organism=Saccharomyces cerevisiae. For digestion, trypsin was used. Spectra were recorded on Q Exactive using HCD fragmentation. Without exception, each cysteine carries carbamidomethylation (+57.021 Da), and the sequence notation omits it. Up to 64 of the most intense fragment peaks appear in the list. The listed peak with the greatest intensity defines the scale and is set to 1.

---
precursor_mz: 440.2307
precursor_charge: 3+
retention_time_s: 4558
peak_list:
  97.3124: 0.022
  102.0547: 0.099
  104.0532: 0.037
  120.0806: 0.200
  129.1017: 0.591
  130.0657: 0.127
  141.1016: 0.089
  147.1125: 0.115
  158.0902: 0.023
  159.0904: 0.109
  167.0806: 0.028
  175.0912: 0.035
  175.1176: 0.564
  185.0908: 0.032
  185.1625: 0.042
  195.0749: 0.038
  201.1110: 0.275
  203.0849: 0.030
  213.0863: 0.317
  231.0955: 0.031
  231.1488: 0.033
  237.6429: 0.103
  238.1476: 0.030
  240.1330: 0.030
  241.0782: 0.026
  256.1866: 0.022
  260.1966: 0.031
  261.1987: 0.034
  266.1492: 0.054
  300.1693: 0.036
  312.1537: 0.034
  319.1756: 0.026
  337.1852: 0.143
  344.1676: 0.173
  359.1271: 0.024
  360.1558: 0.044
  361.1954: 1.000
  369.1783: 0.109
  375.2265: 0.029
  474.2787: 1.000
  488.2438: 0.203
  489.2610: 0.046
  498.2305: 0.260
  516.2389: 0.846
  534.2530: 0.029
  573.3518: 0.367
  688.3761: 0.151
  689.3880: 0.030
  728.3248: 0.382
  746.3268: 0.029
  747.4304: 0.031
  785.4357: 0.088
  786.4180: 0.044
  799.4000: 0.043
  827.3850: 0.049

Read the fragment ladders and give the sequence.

At charge 3+, a precursor m/z of 440.2307 gives a neutral mass of 1317.670 Da.

The y series goes from the C-terminus, and its starting value is water plus a proton (19.018):
y1 175.1176: +156.0998 = R
y2 361.1954: +186.0778 = W
y3 474.2787: +113.0833 = L/I
y4 573.3518: +99.0731 = V
y5 688.3761: +115.0243 = D
y6 785.4357: +97.0596 = P
Taking the last y ion from MH+ leaves 533.24 = residues left unassigned

Here is the b series, read from the N-terminus and starting from a proton (1.007):
b? 534.2530: +533.2457 = residues left unassigned
b? 746.3268: +212.0738 = a mass that would fit D + P

These steps get as far as [533.2457 Da]PDVLWR, leaving the gaps open. Mass does not tell L from I, so L stands for either.

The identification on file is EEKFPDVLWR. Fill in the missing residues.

The gap of 533.2457 is EEKF, calculated 533.249.
The peptide's calculated mass is 1317.672 Da.

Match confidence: very high
Fragment annotation: 102.0547: a1; 120.0806: imm. F; 158.0902: y1-NH3; 159.0904: imm. W; 175.1176: y1; 185.0908: b3-H2O++; 213.0863: internal PD; 231.0955: a2; 237.6429: y3++; 241.0782: b2-H2O; 300.1693: internal LW; 312.1537: internal PDV; 344.1676: y2-NH3; 360.1558: internal FPD; 361.1954: y2; 369.1783: b3-H2O; 474.2787: y3; 488.2438: internal KFPD; 516.2389: b4-H2O; 534.2530: b4; 573.3518: y4; 688.3761: y5; 728.3248: b6-H2O; 746.3268: b6; 785.4357: y6; 827.3850: b7-H2O